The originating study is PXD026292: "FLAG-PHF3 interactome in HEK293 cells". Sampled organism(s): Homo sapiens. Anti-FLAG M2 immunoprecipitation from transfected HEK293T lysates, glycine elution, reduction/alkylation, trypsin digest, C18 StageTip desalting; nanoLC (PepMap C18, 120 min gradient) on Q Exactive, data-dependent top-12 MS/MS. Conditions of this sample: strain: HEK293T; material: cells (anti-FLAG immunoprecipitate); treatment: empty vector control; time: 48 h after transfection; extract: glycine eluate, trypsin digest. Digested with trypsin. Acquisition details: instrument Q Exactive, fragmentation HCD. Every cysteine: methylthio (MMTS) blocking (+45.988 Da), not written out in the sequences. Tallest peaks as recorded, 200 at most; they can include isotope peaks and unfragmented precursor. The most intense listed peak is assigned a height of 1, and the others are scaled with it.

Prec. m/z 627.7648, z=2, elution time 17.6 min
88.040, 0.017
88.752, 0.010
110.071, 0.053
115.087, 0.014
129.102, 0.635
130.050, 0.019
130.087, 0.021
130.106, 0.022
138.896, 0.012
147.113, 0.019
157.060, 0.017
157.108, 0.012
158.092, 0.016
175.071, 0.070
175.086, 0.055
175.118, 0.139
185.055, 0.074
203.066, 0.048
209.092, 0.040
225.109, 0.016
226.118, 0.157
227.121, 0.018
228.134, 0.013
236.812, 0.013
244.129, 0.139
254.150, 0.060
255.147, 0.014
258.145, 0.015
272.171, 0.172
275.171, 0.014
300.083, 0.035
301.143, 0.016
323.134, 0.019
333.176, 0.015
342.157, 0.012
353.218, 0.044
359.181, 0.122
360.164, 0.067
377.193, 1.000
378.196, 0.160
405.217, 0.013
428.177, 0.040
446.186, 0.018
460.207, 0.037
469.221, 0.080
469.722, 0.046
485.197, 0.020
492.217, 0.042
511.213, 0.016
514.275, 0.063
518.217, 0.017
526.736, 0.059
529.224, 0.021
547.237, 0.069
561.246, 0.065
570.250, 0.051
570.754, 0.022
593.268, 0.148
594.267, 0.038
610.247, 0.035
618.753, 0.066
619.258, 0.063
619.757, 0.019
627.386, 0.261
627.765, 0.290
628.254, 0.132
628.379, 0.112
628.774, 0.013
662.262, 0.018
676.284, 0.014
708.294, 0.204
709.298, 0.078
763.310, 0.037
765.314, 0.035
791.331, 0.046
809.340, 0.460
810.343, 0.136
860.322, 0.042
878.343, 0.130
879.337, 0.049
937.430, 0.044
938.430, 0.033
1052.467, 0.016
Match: DSDKTDTDW(+15.99)R (confidence 0.90)
Calculated monoisotopic mass: 1253.5160 Da
Share of listed intensity explained: 65%
Bond coverage: 9 of 9
Source protein: Eukaryotic translation initiation factor 4B (EIF4B, P23588)
Residues: 191-200
Organism: Homo sapiens
Observed mass: 1253.515 Da
Order not fixed by the main ion series: none
Matched peaks:
y1 175.118
y2 377.193
y3 492.217
y4 593.268
y5 708.294
y6 809.340
y7 937.430
y7^2 469.221
y8 1052.467
y8^2 526.736
y9^2 570.250
b2 203.066
b4 446.186
b5 547.237
b6 662.262
b7 763.310
b8 878.343
y1-18 157.108
y1-17 158.092
y2-18 359.181
y2-17 360.164
y6-18 791.331
y8-17^2 518.217
y9-18^2 561.246
b2-18 185.055
b3-18 300.083
b4-18 428.177
b5-18 529.224
b8-18 860.322
a1 88.040
a2 175.071
precursor-18^2 618.753
precursor^2 627.765
int(DK) 244.129
y2+i 378.196
y7^2+i 469.722
y9^2+i 570.754
y4+i 594.267
precursor-18^2+i 619.258
precursor-18^2+2i 619.757
y5+i 709.298
y6+i 810.343
y7+i 938.430